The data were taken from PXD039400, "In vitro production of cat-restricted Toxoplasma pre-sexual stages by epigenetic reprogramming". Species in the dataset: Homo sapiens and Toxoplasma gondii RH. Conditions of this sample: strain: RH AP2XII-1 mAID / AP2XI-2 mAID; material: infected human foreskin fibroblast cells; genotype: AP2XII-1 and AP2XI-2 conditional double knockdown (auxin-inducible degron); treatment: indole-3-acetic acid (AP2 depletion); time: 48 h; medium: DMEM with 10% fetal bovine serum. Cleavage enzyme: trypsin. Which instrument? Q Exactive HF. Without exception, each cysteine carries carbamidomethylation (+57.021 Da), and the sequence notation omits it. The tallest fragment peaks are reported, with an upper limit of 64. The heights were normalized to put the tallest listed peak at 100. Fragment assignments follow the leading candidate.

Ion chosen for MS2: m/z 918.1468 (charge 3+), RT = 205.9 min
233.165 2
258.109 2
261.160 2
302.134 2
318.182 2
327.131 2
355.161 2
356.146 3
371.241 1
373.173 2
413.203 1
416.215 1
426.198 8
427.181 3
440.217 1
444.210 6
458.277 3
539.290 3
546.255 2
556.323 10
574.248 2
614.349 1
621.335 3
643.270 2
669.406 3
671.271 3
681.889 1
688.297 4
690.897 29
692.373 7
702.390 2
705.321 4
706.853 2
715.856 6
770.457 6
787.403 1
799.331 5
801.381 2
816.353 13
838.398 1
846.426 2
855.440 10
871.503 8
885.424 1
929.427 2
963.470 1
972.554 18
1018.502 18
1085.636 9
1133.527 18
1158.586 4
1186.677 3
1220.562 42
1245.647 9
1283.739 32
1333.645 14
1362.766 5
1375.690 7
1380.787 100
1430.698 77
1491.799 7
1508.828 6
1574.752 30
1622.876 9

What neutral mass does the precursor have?
Evaluating 3 × (m/z − 1.00728) gives 2751.419 Da.

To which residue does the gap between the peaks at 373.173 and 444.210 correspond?
A difference of 71.037 is observed; it matches alanine (A), residue mass 71.037.

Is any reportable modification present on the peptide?
The answer is no.

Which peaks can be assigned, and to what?
556.323 y5, 669.406 y6, 770.457 y7, 871.503 y8, 972.554 y9, 1085.636 y10, 1186.677 y11, 1283.739 y12, 1380.787 y13, 690.897 y13++, 1508.828 y14, 1622.876 y15, 302.134 b3, 373.173 b4, 444.210 b5, 1362.766 y13-H2O, 681.889 y13-H2O++, 1491.799 y14-NH3, 355.161 b4-H2O, 426.198 b5-H2O, 539.290 b6-H2O, 416.215 a5, 258.109 int DAA, 356.146 int PEE, 427.181 int PEEA, 574.248 int PEEAF, 688.297 int PEEAFN

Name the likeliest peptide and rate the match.
* SVDAAIPEEAFNQPPTLTTTLPNGIR (near certain)

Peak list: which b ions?
b3, b4 and b5.

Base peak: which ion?
m/z 1380.787 is due to y13, that is, the last 13 residues (PPTLTTTLPNGIR), charge 1+.

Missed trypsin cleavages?
No site was missed.

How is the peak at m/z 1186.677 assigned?
m/z 1186.677: y11, the last 11 residues (TLTTTLPNGIR), charge 1+.